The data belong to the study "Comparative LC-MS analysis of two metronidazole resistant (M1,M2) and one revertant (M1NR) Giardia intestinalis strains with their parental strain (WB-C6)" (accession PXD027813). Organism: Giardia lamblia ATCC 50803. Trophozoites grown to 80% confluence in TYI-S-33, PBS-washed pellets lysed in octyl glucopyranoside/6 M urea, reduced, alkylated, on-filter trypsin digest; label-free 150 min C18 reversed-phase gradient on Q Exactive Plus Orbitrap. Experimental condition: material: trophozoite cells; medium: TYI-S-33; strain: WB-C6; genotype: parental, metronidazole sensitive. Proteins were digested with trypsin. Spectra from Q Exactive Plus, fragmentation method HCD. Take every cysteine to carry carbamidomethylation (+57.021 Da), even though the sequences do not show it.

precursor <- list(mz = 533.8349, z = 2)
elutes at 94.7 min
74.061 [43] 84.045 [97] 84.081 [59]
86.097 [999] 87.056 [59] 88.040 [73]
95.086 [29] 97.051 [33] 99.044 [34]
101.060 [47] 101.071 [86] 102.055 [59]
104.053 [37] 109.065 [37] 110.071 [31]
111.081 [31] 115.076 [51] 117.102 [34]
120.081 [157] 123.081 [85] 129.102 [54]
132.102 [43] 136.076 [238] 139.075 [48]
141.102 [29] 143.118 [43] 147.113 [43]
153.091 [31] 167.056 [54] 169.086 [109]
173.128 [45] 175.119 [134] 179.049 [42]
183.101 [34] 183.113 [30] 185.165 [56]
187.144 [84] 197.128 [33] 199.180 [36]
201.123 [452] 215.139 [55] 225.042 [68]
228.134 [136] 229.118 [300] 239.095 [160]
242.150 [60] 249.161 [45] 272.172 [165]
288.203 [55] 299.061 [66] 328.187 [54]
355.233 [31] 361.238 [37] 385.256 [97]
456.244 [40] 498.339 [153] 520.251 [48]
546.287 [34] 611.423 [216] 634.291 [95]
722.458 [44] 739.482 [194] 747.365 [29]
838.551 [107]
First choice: DIVQLLIPR (prob. 0.99)
Precursor mass error: +0.6 ppm
Share of listed intensity explained: 57%
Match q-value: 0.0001
Protein's organism: Giardia intestinalis
Stretches of unproven order: D1-I2
Interpreted peaks:
84.045: imm(Q-NH3)
86.097: imm(L/I)
88.040: a1
101.071: imm(Q)
175.119: y1
201.123: a2
228.134: int. VQ
229.118: b2
242.150: int. QL
272.172: y2
328.187: b3
355.233: int. QLL
385.256: y3
456.244: b4
498.339: y4
611.423: y5
722.458: y6-NH3
739.482: y6
838.551: y7